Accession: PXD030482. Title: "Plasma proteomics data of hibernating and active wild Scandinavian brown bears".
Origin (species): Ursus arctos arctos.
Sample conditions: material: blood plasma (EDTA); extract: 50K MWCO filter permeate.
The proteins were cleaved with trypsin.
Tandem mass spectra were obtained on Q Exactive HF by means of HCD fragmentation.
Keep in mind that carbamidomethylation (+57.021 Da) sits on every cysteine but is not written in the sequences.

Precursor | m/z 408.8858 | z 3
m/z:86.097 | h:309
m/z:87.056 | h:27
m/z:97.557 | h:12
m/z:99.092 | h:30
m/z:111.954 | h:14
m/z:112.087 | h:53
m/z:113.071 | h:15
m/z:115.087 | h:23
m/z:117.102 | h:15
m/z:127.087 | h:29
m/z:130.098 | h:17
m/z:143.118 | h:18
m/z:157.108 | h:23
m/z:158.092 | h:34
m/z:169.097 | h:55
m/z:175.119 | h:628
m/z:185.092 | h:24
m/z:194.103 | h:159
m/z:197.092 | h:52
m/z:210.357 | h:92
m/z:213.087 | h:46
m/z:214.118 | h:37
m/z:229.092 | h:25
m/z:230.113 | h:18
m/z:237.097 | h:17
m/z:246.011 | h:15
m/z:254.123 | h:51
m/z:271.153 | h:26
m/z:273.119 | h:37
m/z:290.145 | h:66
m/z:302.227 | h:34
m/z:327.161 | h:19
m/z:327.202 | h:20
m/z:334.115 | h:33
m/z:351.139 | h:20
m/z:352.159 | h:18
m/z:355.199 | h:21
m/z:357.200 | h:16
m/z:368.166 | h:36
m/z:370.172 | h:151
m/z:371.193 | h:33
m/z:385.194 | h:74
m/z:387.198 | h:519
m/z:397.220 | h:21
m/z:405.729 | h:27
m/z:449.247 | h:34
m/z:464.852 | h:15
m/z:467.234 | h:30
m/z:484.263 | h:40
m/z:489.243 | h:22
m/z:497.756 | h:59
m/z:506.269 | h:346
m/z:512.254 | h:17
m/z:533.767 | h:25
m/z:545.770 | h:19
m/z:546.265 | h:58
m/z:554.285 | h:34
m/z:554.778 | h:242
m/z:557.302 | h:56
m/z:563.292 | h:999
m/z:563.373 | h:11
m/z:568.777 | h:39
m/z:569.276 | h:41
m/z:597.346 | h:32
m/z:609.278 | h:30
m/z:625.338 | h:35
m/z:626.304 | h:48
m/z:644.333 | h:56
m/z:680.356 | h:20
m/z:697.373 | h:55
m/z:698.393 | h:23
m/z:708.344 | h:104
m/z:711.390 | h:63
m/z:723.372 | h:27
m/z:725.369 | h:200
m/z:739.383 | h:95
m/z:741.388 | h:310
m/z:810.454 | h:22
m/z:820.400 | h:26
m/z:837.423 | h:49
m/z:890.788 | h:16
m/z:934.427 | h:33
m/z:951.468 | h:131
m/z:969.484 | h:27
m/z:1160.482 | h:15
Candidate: VNNRPSGIPDR
Match confidence: 99%
Mods: none
Chemical formula: C50H85N19O17
Error: -1.2 ppm
Explained intensity: 76%
Bond coverage: 10 of 10
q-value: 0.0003
Neutral mass: 1223.636 Da
Residues whose order the peaks leave open: none
Peak labels: y1 +R (175.119); y2 +D (290.145); y3 +P (387.198); y3^2+ (194.103); y5 +GI (557.302); y6 +S (644.333); y7 +P (741.388); y7^2+ (371.193); y8^2+ +R (449.247); y9^2+ +N (506.269); y10^2+ +N (563.292); b2 +VN (214.118); b4 +NR (484.263); b7 +PSG (725.369); y1-18 (157.108); y1-17 (158.092); y2-17 (273.119); y3-17 (370.172); y7-18 (723.372); y9-17^2+ (497.756); y10-18^2+ (554.285); y10-17^2+ (554.778); b2-17 (197.092); b4-17 (467.234); b7-17 (708.344); a7 (697.373); int. PS (185.092); int. PD (213.087); int. NN (229.092); int. NR (271.153); int. PSGI (355.199); int. NNR (385.194); imm. L/I (86.097); imm. N (87.056); imm. R-17 (112.087)